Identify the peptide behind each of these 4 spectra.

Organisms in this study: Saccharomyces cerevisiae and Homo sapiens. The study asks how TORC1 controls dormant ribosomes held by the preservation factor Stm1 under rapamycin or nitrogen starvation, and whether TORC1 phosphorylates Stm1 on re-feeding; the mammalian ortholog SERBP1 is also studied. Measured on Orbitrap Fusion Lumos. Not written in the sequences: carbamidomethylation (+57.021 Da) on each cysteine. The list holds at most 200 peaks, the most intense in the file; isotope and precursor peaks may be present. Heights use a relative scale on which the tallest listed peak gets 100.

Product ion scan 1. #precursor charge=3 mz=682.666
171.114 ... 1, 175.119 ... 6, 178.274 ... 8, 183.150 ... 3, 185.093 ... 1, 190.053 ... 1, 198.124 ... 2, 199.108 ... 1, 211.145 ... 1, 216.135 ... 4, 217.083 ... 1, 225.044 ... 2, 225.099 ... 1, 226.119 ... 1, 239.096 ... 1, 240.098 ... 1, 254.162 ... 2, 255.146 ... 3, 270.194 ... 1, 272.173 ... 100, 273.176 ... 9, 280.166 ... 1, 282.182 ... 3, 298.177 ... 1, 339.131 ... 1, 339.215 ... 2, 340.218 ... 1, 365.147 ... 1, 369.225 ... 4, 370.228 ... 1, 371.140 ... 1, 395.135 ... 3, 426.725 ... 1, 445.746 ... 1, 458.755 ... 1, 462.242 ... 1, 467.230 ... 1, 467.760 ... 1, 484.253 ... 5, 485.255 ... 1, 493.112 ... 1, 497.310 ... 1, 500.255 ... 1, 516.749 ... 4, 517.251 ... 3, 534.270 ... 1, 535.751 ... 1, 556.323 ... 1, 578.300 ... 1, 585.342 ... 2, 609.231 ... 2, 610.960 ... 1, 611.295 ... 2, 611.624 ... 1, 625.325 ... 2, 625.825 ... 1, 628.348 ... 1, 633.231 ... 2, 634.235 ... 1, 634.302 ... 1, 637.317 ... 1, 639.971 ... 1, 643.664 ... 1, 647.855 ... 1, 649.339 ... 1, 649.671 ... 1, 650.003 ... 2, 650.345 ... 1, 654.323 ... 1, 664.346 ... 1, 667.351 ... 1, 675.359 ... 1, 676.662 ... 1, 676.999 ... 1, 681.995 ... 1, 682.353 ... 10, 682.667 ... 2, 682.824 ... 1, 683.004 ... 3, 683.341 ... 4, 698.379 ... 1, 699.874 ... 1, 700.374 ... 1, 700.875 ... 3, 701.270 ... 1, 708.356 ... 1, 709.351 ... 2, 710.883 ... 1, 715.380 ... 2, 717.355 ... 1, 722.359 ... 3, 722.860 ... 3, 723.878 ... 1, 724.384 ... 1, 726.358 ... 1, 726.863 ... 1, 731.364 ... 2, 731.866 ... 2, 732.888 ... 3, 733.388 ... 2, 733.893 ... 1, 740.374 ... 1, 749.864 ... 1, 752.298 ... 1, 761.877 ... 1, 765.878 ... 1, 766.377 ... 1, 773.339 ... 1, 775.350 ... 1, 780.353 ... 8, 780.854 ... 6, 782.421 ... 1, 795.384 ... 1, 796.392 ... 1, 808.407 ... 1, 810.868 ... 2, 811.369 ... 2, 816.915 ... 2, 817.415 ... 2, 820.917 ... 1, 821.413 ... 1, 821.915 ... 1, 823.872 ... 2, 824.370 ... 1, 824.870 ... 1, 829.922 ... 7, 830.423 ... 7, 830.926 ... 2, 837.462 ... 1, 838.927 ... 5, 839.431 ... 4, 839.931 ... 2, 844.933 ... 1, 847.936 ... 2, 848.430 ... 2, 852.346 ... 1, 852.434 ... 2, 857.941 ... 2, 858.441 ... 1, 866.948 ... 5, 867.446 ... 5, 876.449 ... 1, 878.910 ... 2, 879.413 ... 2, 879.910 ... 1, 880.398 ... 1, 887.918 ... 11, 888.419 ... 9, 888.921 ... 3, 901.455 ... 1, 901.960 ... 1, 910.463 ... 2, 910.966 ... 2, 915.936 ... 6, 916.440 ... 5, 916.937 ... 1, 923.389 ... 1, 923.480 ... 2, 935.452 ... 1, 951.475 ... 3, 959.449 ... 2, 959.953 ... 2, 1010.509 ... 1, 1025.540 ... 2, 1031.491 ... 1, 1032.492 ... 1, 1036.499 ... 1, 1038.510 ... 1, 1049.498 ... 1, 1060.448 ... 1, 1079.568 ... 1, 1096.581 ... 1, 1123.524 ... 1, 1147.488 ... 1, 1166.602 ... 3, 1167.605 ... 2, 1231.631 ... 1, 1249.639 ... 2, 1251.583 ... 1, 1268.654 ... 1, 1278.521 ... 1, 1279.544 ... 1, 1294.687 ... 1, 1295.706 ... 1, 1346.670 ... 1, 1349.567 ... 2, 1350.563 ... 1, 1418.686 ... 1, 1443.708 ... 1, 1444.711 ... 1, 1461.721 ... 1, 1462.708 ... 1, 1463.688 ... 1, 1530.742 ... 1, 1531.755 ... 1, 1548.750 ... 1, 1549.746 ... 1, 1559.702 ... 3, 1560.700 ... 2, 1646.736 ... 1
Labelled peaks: 175.119 y1, 272.173 y2, 484.253 y4, 752.298 y6, 880.398 y7, 1036.499 y9, 1123.524 y10, 775.350 y14^2+, 810.868 y15^2+, 915.936 y17^2+, 610.960 y17^3+, 959.449 y18^2+, 639.971 y18^3+, 216.135 b2, 497.310 b5, 628.348 b6, 715.380 b7, 852.434 b8, 426.725 b8^2+, 923.480 b9, 462.242 b9^2+, 1010.509 b10, 534.270 b11^2+, 1166.602 b12, 1294.687 b13, 647.855 b13^2+, 698.379 b14^2+, 887.918 b17^2+, 254.162 y2-18, 255.146 y2-17, 467.230 y4-17, 633.231 y5-18, 654.323 y6-98, 782.421 y7-98, 1025.540 y10-98, 1096.581 y11-98, 726.358 y14-98^2+, 761.877 y15-98^2+, 866.948 y17-98^2+, 910.463 y18-98^2+, 198.124 b2-18, 199.108 b2-17, 732.888 b15-98^2+, 838.927 b17-98^2+, 878.910 b17-18^2+, 879.413 b17-17^2+, 676.662 precursor-18^3+, 676.999 precursor-17^3+, 682.667 precursor^3+, 183.150 internal-PL-28, 185.093 internal-SP, 211.145 internal-PL, 225.099 internal-SH, 280.166 internal-SPL-18, 282.182 internal-PLA, 298.177 internal-SPL, 500.255 internal-PLAMS, 637.317 internal-PLAMSH, 273.176 y2 M+1, 485.255 y4 M+1, 611.295 y17^3+ M+1, 611.624 y17^3+ M+2, 634.235 y5-18 M+1, 683.004 precursor^3+ M+1, 683.341 precursor^3+ M+2, 726.863 y14-98^2+ M+1, 733.388 b15-98^2+ M+1, 733.893 b15-98^2+ M+2, 811.369 y15^2+ M+1, 839.431 b17-98^2+ M+1, 839.931 b17-98^2+ M+2, 867.446 y17-98^2+ M+1, 879.910 b17-17^2+ M+1, 888.419 b17^2+ M+1, 888.921 b17^2+ M+2, 910.966 y18-98^2+ M+1, 916.440 y17^2+ M+1, 916.937 y17^2+ M+2, 959.953 y18^2+ M+1, 1167.605 b12 M+1, 1295.706 b13 M+1
Best match: KSPLAMSHASGVKTS[Phospho]PDPR
ID confidence: strong
Next best: KSPLAMSHASGVKT[Phospho]SPDPR, very weak
Too few site-determining ions to place the modification firmly.
Explained intensity: 58%
Precursor neutral mass: 2044.976 Da

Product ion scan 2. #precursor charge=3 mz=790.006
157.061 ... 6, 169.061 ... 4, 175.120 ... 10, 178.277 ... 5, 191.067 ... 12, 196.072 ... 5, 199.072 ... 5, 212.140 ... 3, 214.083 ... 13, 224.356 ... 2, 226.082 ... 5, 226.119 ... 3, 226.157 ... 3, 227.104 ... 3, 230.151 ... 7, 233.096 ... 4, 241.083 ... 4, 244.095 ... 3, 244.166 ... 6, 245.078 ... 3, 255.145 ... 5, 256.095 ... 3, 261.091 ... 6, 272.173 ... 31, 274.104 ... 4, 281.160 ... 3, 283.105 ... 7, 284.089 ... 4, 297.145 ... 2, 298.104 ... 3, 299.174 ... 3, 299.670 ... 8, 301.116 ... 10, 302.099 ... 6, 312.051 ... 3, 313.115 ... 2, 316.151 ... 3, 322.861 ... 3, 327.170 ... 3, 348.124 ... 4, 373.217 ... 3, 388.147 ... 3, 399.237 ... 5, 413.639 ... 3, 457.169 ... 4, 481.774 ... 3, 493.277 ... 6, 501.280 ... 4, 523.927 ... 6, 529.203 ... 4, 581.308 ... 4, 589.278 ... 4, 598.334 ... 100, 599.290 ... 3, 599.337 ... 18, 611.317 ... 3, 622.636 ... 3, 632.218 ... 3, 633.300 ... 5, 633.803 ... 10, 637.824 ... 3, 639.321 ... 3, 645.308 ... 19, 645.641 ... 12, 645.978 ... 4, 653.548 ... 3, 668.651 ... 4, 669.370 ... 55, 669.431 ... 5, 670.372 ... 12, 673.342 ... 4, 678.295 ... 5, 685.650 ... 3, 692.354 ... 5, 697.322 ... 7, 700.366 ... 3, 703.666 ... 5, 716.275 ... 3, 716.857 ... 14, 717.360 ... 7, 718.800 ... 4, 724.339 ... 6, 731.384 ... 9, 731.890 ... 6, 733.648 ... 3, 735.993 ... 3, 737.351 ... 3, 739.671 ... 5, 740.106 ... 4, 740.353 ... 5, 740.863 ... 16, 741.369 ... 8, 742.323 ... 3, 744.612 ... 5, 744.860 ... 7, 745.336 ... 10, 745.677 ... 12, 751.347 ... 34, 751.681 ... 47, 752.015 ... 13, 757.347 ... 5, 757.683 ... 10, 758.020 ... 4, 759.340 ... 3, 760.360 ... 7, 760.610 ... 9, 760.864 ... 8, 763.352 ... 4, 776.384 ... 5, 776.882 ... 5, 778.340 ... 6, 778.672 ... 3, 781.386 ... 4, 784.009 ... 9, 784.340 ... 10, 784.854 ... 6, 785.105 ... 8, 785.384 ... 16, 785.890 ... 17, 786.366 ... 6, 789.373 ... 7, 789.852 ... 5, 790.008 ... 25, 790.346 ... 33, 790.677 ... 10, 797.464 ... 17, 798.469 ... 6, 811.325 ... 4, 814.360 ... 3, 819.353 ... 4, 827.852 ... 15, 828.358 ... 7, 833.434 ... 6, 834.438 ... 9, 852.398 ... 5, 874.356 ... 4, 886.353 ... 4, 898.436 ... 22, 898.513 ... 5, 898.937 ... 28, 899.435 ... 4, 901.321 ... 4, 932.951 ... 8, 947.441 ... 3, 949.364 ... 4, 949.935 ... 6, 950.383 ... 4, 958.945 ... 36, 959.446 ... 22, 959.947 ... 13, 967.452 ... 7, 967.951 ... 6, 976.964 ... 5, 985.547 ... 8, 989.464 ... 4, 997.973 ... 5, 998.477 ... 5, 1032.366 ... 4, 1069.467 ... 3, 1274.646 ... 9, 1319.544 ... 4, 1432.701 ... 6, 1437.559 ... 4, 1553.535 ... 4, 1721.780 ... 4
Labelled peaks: 175.120 y1, 272.173 y2, 373.217 y3, 501.280 y4, 598.334 y5, 299.670 y5^2+, 669.370 y6, 797.464 y7, 399.237 y7^2+, 898.513 y8, 985.547 y9, 493.277 y9^2+, 1274.646 y12, 637.824 y12^2+, 673.342 y13^2+, 1432.701 y14, 716.857 y14^2+, 785.384 y15^2+, 898.436 y17^2+, 255.145 y2-17, 581.308 y5-17, 776.384 y15-18^2+, 776.882 y15-17^2+, 932.951 y18-98^2+, 214.083 b3-18, 301.116 b4-18, 388.147 b5-18, 1553.535 b16-18, 757.347 precursor-98^3+, 784.009 precursor-18^3+, 790.008 precursor^3+, 212.140 internal-TK-18, 226.119 internal-PQ, 227.104 internal-PE, 230.151 internal-TK, 327.170 internal-PQT, 599.337 y5 M+1, 670.372 y6 M+1, 717.360 y14^2+ M+1, 757.683 precursor-98^3+ M+1, 758.020 precursor-98^3+ M+2, 784.340 precursor-18^3+ M+1, 785.890 y15^2+ M+1, 790.346 precursor^3+ M+1, 790.677 precursor^3+ M+2, 798.469 y7 M+1, 898.937 y17^2+ M+1, 899.435 y17^2+ M+2
Best match: GSSSSS[Phospho]PEHSASSDSTKAPQTPR
ID confidence: strong
Explained intensity: 45%
Precursor neutral mass: 2366.996 Da

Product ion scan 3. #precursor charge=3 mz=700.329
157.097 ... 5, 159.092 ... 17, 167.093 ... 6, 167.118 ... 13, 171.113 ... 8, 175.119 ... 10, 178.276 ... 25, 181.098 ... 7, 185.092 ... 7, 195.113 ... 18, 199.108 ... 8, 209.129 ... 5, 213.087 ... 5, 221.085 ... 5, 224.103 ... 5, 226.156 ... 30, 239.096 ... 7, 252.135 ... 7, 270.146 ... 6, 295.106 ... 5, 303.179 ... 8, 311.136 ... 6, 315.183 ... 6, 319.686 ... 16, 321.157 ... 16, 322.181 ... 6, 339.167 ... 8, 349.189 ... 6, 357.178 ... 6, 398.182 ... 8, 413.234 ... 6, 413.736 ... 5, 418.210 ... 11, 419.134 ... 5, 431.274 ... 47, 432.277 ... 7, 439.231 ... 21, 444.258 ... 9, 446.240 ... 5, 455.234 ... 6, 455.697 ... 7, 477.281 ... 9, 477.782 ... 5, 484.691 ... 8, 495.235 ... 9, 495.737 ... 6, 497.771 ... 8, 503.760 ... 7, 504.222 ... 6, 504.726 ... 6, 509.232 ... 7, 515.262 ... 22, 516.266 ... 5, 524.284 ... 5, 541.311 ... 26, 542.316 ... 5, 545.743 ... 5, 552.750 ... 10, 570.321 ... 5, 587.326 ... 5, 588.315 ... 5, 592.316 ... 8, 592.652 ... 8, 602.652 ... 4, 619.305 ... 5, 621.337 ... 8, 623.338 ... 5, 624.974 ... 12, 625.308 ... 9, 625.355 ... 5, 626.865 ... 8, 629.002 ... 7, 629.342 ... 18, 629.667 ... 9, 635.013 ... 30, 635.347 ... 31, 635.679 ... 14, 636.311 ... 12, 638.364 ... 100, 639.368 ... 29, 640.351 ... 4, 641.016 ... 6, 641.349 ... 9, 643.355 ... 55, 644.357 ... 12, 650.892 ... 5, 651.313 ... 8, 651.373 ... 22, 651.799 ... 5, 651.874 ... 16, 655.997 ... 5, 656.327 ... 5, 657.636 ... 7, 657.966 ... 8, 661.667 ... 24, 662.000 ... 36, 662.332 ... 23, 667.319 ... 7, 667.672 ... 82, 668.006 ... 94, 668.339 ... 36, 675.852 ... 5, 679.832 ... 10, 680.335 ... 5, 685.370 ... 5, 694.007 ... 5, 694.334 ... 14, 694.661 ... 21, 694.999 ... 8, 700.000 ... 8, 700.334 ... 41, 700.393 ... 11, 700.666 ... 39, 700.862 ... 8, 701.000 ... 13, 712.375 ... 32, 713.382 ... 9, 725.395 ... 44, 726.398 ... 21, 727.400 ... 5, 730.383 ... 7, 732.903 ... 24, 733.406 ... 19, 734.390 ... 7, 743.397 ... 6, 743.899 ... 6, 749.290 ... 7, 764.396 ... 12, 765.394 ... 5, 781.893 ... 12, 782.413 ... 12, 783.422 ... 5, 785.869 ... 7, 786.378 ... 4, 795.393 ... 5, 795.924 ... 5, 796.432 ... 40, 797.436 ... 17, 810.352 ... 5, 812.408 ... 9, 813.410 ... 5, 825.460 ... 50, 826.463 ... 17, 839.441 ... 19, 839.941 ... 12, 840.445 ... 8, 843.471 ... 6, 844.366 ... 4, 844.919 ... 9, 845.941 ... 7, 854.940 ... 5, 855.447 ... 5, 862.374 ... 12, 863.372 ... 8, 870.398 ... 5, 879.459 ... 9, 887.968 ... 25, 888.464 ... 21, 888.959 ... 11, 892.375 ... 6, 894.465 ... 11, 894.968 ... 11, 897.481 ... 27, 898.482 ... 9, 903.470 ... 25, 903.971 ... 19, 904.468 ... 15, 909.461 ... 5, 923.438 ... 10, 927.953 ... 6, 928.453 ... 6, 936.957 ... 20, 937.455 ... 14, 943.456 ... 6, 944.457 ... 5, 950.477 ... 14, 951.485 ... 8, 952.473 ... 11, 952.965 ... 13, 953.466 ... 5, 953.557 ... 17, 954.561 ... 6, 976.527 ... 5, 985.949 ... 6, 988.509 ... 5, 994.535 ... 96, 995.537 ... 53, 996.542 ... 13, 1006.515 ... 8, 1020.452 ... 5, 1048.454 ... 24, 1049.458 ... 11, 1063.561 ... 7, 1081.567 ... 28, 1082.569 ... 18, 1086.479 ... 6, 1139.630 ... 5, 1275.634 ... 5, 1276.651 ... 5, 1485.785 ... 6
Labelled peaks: 431.274 y3, 643.355 y5, 322.181 y5^2+, 810.352 y6, 923.438 y7, 619.305 y9^2+, 675.852 y10^2+, 781.893 y12^2+, 985.949 y16^2+, 657.636 y16^3+, 226.156 b2, 157.097 b3^2+, 749.290 b7, 862.374 b8, 1048.454 b9, 712.375 y6-98, 825.460 y7-98, 413.234 y7-98^2+, 953.557 y8-98, 477.281 y8-98^2+, 1139.630 y9-98, 570.321 y9-98^2+, 626.865 y10-98^2+, 732.903 y12-98^2+, 844.919 y14-98^2+, 936.957 y16-98^2+, 209.129 b2-17, 439.231 b5-98, 651.313 b7-98, 764.396 b8-98, 844.366 b8-18, 950.477 b9-98, 636.311 b11-18^2+, 679.832 b12-98^2+, 785.869 b14-98^2+, 927.953 b16-98^2+, 1020.452 a9, 667.672 precursor-98^3+, 694.334 precursor-18^3+, 694.661 precursor-17^3+, 700.334 precursor^3+, 640.351 internal-PDLWK, 159.092 imm. W, 413.736 y7-98^2+ M+1, 432.277 y3 M+1, 477.782 y8-98^2+ M+1, 644.357 y5 M+1, 657.966 y16^3+ M+1, 668.006 precursor-98^3+ M+1, 668.339 precursor-98^3+ M+2, 680.335 b12-98^2+ M+1, 694.999 precursor-17^3+ M+1, 700.666 precursor^3+ M+1, 701.000 precursor^3+ M+2, 713.382 y6-98 M+1, 733.406 y12-98^2+ M+1, 765.394 b8-98 M+1, 786.378 b14-98^2+ M+1, 826.463 y7-98 M+1, 863.372 b8 M+1, 928.453 b16-98^2+ M+1, 937.455 y16-98^2+ M+1, 951.485 b9-98 M+1, 954.561 y8-98 M+1, 1049.458 b9 M+1
Best match: KPSGS[Phospho]PDLWKLS[Phospho]PDQRK
ID confidence: strong
Next best: KPS[Phospho]GSPDLWKLS[Phospho]PDQRK, very weak
Too few site-determining ions to place the modification firmly.
Explained intensity: 39%
Precursor neutral mass: 2097.965 Da

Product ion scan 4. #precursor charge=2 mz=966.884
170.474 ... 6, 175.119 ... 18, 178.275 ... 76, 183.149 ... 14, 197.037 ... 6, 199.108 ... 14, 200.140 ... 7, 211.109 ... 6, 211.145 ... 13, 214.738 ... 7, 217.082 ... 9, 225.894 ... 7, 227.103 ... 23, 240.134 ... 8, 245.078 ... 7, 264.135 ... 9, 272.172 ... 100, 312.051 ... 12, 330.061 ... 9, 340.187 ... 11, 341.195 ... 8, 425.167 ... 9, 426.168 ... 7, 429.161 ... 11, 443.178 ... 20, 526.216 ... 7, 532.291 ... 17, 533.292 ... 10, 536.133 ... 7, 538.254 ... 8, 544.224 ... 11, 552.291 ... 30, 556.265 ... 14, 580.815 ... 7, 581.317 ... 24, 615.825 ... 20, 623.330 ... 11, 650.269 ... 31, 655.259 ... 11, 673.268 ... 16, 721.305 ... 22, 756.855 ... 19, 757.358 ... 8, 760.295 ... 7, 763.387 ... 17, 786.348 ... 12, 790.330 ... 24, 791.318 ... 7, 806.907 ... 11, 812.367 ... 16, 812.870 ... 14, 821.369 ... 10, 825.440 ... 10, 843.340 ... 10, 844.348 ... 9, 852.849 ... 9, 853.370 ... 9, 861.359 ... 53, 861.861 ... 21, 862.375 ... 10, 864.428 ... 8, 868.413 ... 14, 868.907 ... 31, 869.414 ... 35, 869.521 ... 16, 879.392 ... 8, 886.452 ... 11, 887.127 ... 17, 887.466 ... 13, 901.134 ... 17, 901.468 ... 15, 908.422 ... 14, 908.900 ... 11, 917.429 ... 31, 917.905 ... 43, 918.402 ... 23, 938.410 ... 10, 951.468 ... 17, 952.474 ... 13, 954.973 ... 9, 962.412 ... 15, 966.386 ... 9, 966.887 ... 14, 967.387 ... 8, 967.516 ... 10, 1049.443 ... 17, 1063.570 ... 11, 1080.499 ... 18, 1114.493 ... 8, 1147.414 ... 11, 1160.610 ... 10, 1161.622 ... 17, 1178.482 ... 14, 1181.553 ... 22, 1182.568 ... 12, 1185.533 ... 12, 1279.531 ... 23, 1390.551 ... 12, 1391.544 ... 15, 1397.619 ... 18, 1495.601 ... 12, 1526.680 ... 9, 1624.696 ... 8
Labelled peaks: 175.119 y1, 272.172 y2, 650.269 y5, 721.305 y6, 1147.414 y10, 211.145 b2, 340.187 b3, 556.265 b5, 786.348 b7, 341.195 y3-98, 552.291 y5-98, 623.330 y6-98, 790.330 y7-98, 861.359 y8-98, 962.412 y9-98, 1049.443 y10-98, 1178.482 y11-98, 1279.531 y12-98, 1495.601 y14-98, 538.254 b5-18, 1114.493 b11-98, 1185.533 b12-98, 183.149 a2, 917.905 precursor-98^2+, 966.887 precursor^2+, 443.178 internal-PESE, 544.224 internal-PESET, 673.268 internal-PESETE, 862.375 y8-98 M+1, 918.402 precursor-98^2+ M+1, 967.387 precursor^2+ M+1
Best match: IPESETESTAS[Phospho]APNS[Phospho]PR
ID confidence: strong
Next best: IPESETEST[Phospho]ASAPNS[Phospho]PR, very weak
Too few site-determining ions to place the modification firmly.
Explained intensity: 39%
Precursor neutral mass: 1931.753 Da